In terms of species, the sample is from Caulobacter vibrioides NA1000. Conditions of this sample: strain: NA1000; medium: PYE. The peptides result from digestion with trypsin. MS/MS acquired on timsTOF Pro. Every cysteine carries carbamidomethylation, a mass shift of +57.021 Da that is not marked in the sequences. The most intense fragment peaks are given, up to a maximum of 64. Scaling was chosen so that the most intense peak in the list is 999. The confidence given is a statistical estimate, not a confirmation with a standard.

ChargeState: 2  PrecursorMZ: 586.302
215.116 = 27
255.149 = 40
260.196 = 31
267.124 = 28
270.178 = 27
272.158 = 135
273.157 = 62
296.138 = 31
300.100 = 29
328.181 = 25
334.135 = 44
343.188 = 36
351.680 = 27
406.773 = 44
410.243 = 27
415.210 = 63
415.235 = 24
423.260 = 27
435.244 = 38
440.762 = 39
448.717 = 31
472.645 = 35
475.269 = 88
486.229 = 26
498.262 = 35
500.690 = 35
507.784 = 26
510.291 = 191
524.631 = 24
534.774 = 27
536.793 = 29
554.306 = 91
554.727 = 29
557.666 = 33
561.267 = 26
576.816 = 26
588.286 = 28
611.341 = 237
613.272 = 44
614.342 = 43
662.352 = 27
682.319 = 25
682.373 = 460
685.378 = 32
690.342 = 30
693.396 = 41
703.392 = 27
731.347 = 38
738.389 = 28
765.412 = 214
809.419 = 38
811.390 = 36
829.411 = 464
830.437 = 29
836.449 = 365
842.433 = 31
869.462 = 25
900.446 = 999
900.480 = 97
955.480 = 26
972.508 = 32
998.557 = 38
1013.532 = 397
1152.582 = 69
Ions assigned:
m/z 260.20: y2 +LK
m/z 423.26: y3 +Y
m/z 510.29: y4 +S
m/z 611.34: y5 +T
m/z 682.37: y6 +A
m/z 829.41: y7 +M(ox)
m/z 415.21: y7++
m/z 900.45: y8 +A
m/z 1013.53: y9 +I
m/z 272.16: b3 +SAI
m/z 561.27: b6 +AM(ox)A
m/z 765.41: y7-CH4SO
m/z 811.39: y7-H2O
m/z 836.45: y8-CH4SO
m/z 498.26: y9-H2O++
m/z 731.35: b8-H2O
m/z 554.31: p-CH4SO++
Rank 1: SAIAM(ox)ATSYLK
P(correct): 0.99
Molecular formula: C51H86N12O17S; Intensity explained: 70%; Backbone bonds with an ion: 8 of 10; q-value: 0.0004; Species: Caulobacter vibrioides; Cleavage: one end was not made by the enzyme; Order not fixed by the main ion series: S1-A2, L10-K11